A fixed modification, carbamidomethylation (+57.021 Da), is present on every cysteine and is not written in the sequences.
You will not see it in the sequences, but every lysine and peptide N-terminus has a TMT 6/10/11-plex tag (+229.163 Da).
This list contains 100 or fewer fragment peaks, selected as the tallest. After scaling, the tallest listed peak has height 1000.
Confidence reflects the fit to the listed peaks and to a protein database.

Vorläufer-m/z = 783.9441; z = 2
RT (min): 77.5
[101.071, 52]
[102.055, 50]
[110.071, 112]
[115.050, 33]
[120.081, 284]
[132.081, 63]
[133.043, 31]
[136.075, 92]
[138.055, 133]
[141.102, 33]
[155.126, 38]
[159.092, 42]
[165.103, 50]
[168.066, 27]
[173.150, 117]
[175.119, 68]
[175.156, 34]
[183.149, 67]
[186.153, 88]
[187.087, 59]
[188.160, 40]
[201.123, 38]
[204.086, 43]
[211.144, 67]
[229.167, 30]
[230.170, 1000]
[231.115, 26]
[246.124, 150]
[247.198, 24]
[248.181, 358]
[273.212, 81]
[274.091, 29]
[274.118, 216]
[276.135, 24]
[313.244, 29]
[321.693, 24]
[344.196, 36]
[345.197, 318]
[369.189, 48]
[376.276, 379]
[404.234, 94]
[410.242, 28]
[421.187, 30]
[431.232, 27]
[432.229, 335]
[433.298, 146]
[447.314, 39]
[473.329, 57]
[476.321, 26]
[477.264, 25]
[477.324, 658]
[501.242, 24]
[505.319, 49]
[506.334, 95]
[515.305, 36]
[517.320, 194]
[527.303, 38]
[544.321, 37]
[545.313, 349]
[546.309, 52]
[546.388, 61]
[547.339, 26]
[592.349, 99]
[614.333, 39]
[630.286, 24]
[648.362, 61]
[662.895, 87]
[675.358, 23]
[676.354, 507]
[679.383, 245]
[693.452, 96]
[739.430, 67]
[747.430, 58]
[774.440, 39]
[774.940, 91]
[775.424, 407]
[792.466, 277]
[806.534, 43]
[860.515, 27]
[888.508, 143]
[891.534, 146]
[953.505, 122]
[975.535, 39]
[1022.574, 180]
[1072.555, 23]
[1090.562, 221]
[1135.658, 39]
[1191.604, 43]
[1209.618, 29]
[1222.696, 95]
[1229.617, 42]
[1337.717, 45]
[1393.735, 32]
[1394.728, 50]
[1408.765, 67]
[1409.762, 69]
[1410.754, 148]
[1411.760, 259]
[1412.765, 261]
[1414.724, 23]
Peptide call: DSIMVLSDTK (confident, 99%)
Mods: only the fixed ones | Formula: C62[13C]8H121N13[15N]2O22S | Theoretical neutral mass: 1565.8740 Da | Mass error: -0.3 ppm | Matched intensity: 55% | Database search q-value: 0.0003 | Protein's organism: Canis lupus
Fragment matches:
SI internal 201.12
tag ion 230.17
MV internal 231.12
b1 345.20
y1 376.28
a2 404.23
SIMV internal 431.23
b2 432.23
y2 477.32
a3 517.32
b3-H2O 527.30
b3 545.31
y3 592.35
a4 648.36
b4 676.35
y4 679.38
a5 747.43
precursor-H2O(2+) 774.94
b5 775.42
y5 792.47
a6 860.52
b6 888.51
y6 891.53
b7 975.54
y7 1022.57
b8-H2O 1072.56
b8 1090.56
y8 1135.66
b9 1191.60
y9 1222.70

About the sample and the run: This sample is of Canis lupus familiaris origin. The enzyme used for digestion was trypsin. The mass spectrometer was Q Exactive Plus.